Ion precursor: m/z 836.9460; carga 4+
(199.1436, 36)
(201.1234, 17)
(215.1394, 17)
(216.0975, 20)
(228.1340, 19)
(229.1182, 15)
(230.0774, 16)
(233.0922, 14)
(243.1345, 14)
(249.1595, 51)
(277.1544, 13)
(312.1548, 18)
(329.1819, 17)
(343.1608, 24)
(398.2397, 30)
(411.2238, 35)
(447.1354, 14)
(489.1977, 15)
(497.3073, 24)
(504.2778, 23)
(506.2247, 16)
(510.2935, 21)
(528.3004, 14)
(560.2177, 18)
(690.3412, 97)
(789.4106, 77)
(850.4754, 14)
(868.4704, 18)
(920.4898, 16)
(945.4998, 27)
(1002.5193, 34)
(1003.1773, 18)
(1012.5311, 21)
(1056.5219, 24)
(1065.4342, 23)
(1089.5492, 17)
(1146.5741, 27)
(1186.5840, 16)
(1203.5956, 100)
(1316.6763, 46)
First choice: VVETVTGTVGSLIDASGITNILGGSGGVVGETIDR via the M+1 peak
Match confidence: fairly confident, 90%
Modifications: none
Theoretical neutral mass: 3342.7518 Da
Intensity explained: 68%
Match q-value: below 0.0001
Protein: Chlorosome protein C (csmC, Q46367)
Annotated peaks:
mz,ion
1203.60,y13
690.34,y6
789.41,y7
1316.68,y14
199.14,b2
411.22,b4-H2O
1002.52,y10
398.24,NILG internal
945.50,y9
1146.57,y12
504.28,y4
1012.53,b11-H2O
510.29,b5-H2O
216.10,TN internal
228.13,NI internal
868.47,b9-H2O
201.12,TV internal
215.14,IT internal
329.18,ITN internal
1089.55,y11
229.12,VE internal
528.30,b5

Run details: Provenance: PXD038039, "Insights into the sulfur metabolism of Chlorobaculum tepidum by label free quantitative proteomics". The analysed material came from Chlorobaculum tepidum TLS. Sample details: material: whole cell lysate; time: 40 hours post incubation. Proteolysis was carried out with trypsin. Peptide fragmentation: HCD.